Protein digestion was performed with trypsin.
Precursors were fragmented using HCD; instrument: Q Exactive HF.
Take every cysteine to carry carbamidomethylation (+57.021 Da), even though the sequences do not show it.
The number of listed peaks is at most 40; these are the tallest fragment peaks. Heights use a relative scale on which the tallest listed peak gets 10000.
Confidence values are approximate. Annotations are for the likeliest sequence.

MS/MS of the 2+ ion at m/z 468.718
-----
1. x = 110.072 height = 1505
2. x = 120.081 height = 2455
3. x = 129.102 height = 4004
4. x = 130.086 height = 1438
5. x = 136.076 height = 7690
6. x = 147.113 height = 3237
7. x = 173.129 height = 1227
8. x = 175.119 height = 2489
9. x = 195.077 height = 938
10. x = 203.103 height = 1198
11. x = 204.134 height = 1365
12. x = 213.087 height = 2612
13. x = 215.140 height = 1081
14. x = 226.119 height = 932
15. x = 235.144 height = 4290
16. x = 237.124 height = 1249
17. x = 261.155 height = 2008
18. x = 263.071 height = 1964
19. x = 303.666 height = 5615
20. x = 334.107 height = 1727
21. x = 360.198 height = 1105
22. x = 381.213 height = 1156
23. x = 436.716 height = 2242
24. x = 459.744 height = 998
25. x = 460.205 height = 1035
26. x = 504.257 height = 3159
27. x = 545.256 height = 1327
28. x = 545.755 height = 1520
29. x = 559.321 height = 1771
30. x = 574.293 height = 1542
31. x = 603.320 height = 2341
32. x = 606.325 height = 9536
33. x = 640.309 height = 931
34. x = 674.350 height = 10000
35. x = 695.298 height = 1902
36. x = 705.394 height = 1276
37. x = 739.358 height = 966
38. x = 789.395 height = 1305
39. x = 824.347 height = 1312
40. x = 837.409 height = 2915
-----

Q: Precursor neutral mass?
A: The m/z less the proton mass (1.00728), all multiplied by 2, is 935.421 Da.

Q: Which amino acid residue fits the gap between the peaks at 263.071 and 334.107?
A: A difference of 71.036 is observed; it matches alanine (A), residue mass 71.037.

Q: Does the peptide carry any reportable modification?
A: Yes, as follows: oxidation on M1 and deamidation on N2.

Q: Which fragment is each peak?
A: 147.113 -> y1 +K, 204.134 -> y2 +G, 261.155 -> y3 +G, 504.257 -> y5 +GW, 603.320 -> y6 +V, 789.395 -> y8 +N(+0.98)A, 263.071 -> b2 +M(+15.99)N(+0.98), 334.107 -> b3 +A, 129.102 -> y1-H2O, 130.086 -> y1-NH3, 436.716 -> precursor-CH4SO++, 460.205 -> precursor-NH3++

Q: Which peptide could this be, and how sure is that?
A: M(+15.99)N(+0.98)AVGWGGK
ID confidence: 99%
Other contenders: none close

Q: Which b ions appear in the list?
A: b2 and b3.

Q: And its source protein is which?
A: Metaxin-2 (mtx2, A0A2U9CDF6), residues 169 to 177 (not unique: other genes encoding it, 2).

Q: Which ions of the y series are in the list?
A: y1, y2, y3, y5, y6 and y8.